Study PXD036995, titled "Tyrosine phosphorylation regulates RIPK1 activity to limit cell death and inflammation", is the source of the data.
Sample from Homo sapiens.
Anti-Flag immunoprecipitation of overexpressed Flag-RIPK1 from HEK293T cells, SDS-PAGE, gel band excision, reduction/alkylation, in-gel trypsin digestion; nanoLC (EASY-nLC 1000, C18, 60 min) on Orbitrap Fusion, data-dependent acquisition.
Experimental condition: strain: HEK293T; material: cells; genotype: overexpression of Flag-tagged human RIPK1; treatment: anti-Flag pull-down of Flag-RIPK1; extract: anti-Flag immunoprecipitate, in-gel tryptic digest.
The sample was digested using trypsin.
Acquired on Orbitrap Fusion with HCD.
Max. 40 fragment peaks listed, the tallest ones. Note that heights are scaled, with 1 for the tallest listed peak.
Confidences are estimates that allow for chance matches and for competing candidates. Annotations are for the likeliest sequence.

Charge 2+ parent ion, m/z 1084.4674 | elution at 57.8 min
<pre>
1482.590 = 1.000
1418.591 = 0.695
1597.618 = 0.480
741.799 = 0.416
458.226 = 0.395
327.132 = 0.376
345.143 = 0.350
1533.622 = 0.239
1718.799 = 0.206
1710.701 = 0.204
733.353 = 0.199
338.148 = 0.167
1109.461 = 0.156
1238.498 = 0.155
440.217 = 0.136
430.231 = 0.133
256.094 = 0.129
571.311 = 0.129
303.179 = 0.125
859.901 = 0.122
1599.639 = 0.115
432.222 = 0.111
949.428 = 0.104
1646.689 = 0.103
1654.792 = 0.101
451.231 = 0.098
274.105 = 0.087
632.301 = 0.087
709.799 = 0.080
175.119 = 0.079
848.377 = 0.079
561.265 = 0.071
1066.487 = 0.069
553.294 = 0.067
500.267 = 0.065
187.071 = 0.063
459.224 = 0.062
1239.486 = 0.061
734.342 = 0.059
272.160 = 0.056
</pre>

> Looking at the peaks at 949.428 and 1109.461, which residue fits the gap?
Taking the difference yields 160.033, in agreement with cysteine (C) with carbamidomethylation, residue mass 160.031.

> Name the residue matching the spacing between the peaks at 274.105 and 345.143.
A residue mass of 71.037, that of alanine (A), matches the observed gap of 71.038.

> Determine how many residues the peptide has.
Peptide length = 19 residues.

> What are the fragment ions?
y1 175.12; b2 187.07; b3-H2O 256.09; int SAL 272.16; b3 274.11; y2 303.18; b4-H2O 327.13; b4 345.14; a5 430.23; y3 432.22; b5-H2O 440.22; b5 458.23; y4 561.27; b6 571.31; y5 632.30; y12-CH4SO++ 709.80; y6 733.35; y12++ 741.80; y7 848.38; y8 949.43; y9 1109.46; y10 1238.50; y12-CH4SO 1418.59; y12 1482.59; y13-CH4SO 1533.62; y13 1597.62; y14 1710.70

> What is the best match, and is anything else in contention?
DASALLDPM[Oxidation]EC[Carbamidomethyl]TDTAEEQR
Conf.: secure
Close rivals: none

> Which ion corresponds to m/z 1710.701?
Identity of m/z 1710.701: y14 - the last 14 residues (LDPMECTDTAEEQR), charge 1+.

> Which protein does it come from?
Mini-chromosome maintenance complex-binding protein (MCMBP, Q9BTE3), residues 277 to 295.

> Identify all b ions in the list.
b2, b3, b4, b5 and b6.

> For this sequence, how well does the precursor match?
m/z calculated: 1084.4595. Resulting error: +7.2 ppm.